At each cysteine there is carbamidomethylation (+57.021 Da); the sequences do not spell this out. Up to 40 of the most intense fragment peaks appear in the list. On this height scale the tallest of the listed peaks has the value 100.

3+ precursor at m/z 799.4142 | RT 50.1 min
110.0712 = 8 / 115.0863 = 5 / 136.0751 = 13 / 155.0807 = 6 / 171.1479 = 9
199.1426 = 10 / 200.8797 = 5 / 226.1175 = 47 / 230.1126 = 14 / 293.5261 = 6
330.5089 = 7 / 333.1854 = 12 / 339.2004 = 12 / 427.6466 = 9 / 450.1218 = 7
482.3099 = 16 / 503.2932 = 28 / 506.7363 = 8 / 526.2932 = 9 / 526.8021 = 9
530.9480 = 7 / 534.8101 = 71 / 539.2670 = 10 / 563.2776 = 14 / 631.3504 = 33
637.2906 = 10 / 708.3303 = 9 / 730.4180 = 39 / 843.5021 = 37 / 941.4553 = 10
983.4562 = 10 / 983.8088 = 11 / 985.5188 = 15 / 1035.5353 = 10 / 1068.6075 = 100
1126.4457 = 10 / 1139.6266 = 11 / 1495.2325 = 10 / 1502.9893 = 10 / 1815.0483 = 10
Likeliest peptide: VYTQAYNSDTLAPQLVQGLASR with an M+1 precursor
Match confidence: strong
Mods: none; Monoisotopic mass: 2394.2179 Da; Share of listed intensity explained: 64%; Cleavages seen: 7 of 21; Organism: Homo sapiens; Neutral mass: 2395.221 Da (M+1 peak)
Marked peaks:
| m/z | ion |
|---|---|
| 136.0751 | Y immonium |
| 226.1175 | int(PQ) |
| 230.1126 | int(TQ) |
| 333.1854 | y3+ |
| 339.2004 | int(PQL) |
| 503.2932 | y5+ |
| 526.2932 | y10-NH3++ |
| 534.8101 | y10++ |
| 563.2776 | b5+ |
| 631.3504 | y6+ |
| 708.3303 | b6-H2O+ |
| 730.4180 | y7+ |
| 843.5021 | y8+ |
| 1068.6075 | y10+ |

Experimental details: This sample is of Homo sapiens origin. Enzyme: trypsin. How were the ions fragmented? By HCD.